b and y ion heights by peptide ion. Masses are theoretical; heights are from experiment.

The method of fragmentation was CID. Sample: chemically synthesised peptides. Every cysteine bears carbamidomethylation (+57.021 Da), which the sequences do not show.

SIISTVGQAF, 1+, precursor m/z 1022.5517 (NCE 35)
857.473: 100 (b9)
709.352: 32 (y7)
822.436: 23 (y8)
786.436: 20 (b8)
622.320: 13 (y6)
601.356: 12 (b6)
521.272: 7 (y5)
422.203: 5 (y4)
658.377: 4 (b7)
365.182: 2 (y3)
502.287: 2 (b5)

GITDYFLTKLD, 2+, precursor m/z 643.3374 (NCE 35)
576.819: 100 (b10 2+)
1039.546: 85 (b9)
520.277: 78 (b9 2+)
614.827: 51 (y10 2+)
911.451: 38 (b8)
697.319: 28 (b6)
247.129: 21 (y2)
810.403: 21 (b7)
375.224: 19 (y3)
476.271: 15 (y4)
550.251: 15 (b5)
736.424: 14 (y6)
589.356: 11 (y5)
1152.630: 10 (b10)
1115.562: 6 (y9)
558.285: 5 (y9 2+)
899.487: 5 (y7)
1014.514: 4 (y8)
272.160: 2 (b3)
387.187: 2 (b4)
507.761: 2 (y8 2+)

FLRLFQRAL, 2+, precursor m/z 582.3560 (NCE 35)
481.290: 100 (b7 2+)
747.451: 63 (y6)
516.809: 42 (b8 2+)
634.367: 36 (y5)
417.261: 24 (b3)
805.472: 21 (b6)
452.280: 20 (y7 2+)
487.299: 19 (y4)
677.413: 18 (b5)
508.822: 14 (y8 2+)
261.160: 10 (b2)
359.240: 9 (y3)
530.345: 8 (b4)
203.139: 4 (y2)
339.210: 3 (b5 2+)
403.240: 3 (b6 2+)
1016.636: 3 (y8)
374.229: 2 (y6 2+)
903.552: 2 (y7)

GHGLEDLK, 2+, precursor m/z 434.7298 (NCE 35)
609.263: 100 (b6)
260.197: 93 (y2)
674.372: 45 (y6)
195.088: 24 (b2)
147.113: 6 (y1)
722.347: 6 (b7)
252.109: 3 (b3)
375.224: 3 (y3)
406.219: 3 (y7 2+)
494.236: 3 (b5)
617.350: 3 (y5)
365.193: 1 (b4)
504.266: 1 (y4)

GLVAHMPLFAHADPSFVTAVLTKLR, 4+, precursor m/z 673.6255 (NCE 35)
631.322: 100 (b18 3+)
784.428: 67 (y21 3+)
630.430: 54 (y5)
738.742: 53 (y20 3+)
846.422: 52 (b16 2+)
517.346: 45 (y4)
695.061: 44 (y19 3+)
759.438: 37 (y14 2+)
655.001: 35 (b19 3+)
729.498: 34 (y6)
895.956: 34 (b17 2+)
1042.089: 34 (y19 2+)
808.107: 31 (y22 3+)
901.583: 27 (y8)
666.406: 25 (y12 2+)
981.998: 25 (b19 2+)
587.813: 24 (b11 2+)
609.318: 24 (b6)
552.314: 23 (y15 3+)
800.535: 21 (y7)
841.130: 19 (y23 3+)
617.880: 18 (y11 2+)
623.332: 17 (b12 2+)
827.967: 16 (y15 2+)
723.919: 15 (y13 2+)
662.711: 13 (y18 3+)
772.888: 13 (b15 2+)
863.486: 13 (y16 2+)
1037.560: 13 (b10)
451.295: 12 (y8 2+)
946.480: 12 (b18 2+)
802.100: 11 (b23 3+)
1031.533: 11 (b20 2+)
416.298: 10 (y3)
574.364: 10 (y10 2+)
819.455: 10 (b8)
575.993: 9 (y16 3+)
725.719: 9 (b21 3+)
478.277: 8 (b5)
270.181: 7 (b3)
400.771: 7 (y7 2+)
597.640: 7 (b17 3+)
839.794: 7 (b24 3+)
288.203: 6 (y2)
365.253: 6 (y6 2+)
500.829: 6 (y9 2+)
680.845: 6 (b13 2+)
937.020: 6 (y17 2+)
966.523: 6 (b9)
341.218: 5 (b4)
519.284: 5 (b10 2+)
564.617: 5 (b16 3+)
706.370: 5 (b7)
1000.651: 5 (y9)
315.719: 4 (y5 2+)
878.824: 4 (y24 3+)
454.233: 3 (b13 3+)
483.765: 3 (b9 2+)
506.628: 3 (y14 3+)
515.594: 3 (b15 3+)
1107.609: 3 (y20 2+)
1331.805: 3 (y12)
412.255: 2 (y11 3+)
486.583: 2 (b14 3+)
688.024: 2 (b20 3+)
993.562: 2 (y18 2+)
1088.075: 2 (b21 2+)
1138.598: 2 (b22 2+)
1360.683: 2 (b13)
259.176: 1 (y4 2+)
353.689: 1 (b7 2+)
383.245: 1 (y10 3+)
392.211: 1 (b11 3+)
410.231: 1 (b8 2+)

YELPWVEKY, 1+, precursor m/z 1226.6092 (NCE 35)
821.419: 100 (y6)
934.503: 58 (y7)
788.398: 38 (b6)
917.440: 33 (b7)
1045.535: 11 (b8)
538.287: 9 (y4)
689.329: 9 (b5)
1063.546: 9 (y8)
724.366: 5 (y5)
439.219: 4 (y3)
406.197: 3 (b3)
503.250: 1 (b4)

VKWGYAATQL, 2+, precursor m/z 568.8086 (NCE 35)
909.446: 100 (y8)
503.282: 63 (y5)
776.409: 44 (b7)
877.457: 31 (b8)
705.372: 27 (b6)
634.335: 26 (b5)
228.171: 23 (b2)
361.208: 20 (y3)
519.274: 14 (y9 2+)
414.250: 10 (b3)
432.245: 10 (y4)
471.271: 9 (b4)
1005.515: 9 (b9)
439.232: 8 (b8 2+)
666.346: 8 (y6)
723.367: 8 (y7)
260.160: 7 (y2)
1037.542: 5 (y9)
353.190: 4 (b6 2+)
388.708: 2 (b7 2+)